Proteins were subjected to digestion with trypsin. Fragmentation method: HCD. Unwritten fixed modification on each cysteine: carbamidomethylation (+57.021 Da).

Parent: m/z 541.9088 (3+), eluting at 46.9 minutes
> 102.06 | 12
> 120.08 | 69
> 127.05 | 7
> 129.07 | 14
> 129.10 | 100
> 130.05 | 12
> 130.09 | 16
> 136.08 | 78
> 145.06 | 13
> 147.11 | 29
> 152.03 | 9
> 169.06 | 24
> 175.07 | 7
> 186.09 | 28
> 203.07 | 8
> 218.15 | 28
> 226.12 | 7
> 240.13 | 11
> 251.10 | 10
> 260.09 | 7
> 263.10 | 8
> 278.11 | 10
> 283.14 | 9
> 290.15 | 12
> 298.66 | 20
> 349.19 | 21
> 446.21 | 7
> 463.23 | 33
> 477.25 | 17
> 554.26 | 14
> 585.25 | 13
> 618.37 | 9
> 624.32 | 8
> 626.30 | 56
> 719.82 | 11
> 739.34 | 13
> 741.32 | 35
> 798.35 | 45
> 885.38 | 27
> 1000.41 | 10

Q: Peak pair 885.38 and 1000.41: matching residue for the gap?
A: That is a gap of 115.03, so it matches aspartate (D) (residue mass 115.03).

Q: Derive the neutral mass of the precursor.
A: That works out to 1622.705 Da: (m/z − 1.00728) × 3.

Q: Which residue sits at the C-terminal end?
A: The residue is lysine (K).

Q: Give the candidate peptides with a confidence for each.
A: GQKYFDSGDYNMAK (near certain)

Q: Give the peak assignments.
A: y1 = 147.11 | y2 = 218.15 | y3 = 349.19 | y4 = 463.23 | y5 = 626.30 | y6 = 741.32 | y7 = 798.35 | y8 = 885.38 | y9 = 1000.41 | y12++ = 719.82 | b2 = 186.09 | b4 = 477.25 | b5 = 624.32 | b6 = 739.34 | y1-H2O = 129.10 | y1-NH3 = 130.09 | y4-NH3 = 446.21 | b2-NH3 = 169.06 | int(SG-H2O) = 127.05 | int(SG) = 145.06 | int(DS-CO) = 175.07 | int(DS) = 203.07 | int(DSG) = 260.09 | int(FD) = 263.10 | int(YN) = 278.11 | int(KYFD) = 554.26 | immonium F = 120.08 | immonium Y = 136.08

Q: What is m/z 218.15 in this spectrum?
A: m/z 218.15 is labelled y2, which refers to the last 2 residues (AK), charge 1+.

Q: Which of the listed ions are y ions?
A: y1, y2, y3, y4, y5, y6, y7, y8, y9 and y12.

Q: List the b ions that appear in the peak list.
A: b2, b4, b5 and b6.

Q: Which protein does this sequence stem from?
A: Alpha-endosulfine (ENSA, O43768), residues 61 to 74 (not unique: other genes encoding it, 1).